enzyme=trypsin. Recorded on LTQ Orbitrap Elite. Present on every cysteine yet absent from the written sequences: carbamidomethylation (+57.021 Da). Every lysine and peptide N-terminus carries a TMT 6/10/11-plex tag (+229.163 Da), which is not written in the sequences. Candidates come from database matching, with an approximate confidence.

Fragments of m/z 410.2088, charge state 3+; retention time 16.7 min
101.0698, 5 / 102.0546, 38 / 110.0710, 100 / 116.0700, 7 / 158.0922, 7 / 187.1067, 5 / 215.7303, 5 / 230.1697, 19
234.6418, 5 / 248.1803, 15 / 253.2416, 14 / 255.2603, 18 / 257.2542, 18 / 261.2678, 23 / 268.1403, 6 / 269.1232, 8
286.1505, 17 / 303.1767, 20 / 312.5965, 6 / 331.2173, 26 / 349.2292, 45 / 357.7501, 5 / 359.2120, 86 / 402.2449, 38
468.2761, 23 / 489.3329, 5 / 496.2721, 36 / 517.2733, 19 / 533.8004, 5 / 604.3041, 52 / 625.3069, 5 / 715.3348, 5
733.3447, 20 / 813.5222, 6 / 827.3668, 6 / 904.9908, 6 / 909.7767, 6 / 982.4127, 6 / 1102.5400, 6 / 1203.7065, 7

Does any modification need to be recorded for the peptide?
No, nothing to report.

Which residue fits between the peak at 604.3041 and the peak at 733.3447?
The residue mass of glutamate (E) is 129.0426, which matches the gap of 129.0406.

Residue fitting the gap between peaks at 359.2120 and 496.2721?
Difference 137.0601, in line with histidine (H) (residue mass 137.0589).

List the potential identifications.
{"EHESDVQR": "99%"}

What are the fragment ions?
immonium Q = 101.0698, immonium E = 102.0546, immonium H = 110.0710, y1-NH3 = 158.0922, whole tag = 230.1697, y2-NH3 = 286.1505, y2 = 303.1767, a1 = 331.2173, b1 = 359.2120, y3 = 402.2449, a2 = 468.2761, b2 = 496.2721, y4 = 517.2733, y5 = 604.3041, b3 = 625.3069, y6-H2O = 715.3348, y6 = 733.3447, b5 = 827.3668

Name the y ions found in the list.
y2, y3, y4, y5 and y6.

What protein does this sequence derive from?
Uncharacterized protein (MGAL_10B077567, A0A8B6HIW0), residues 380 to 387 (shared; other genes: 1).

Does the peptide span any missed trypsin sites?
No missed sites.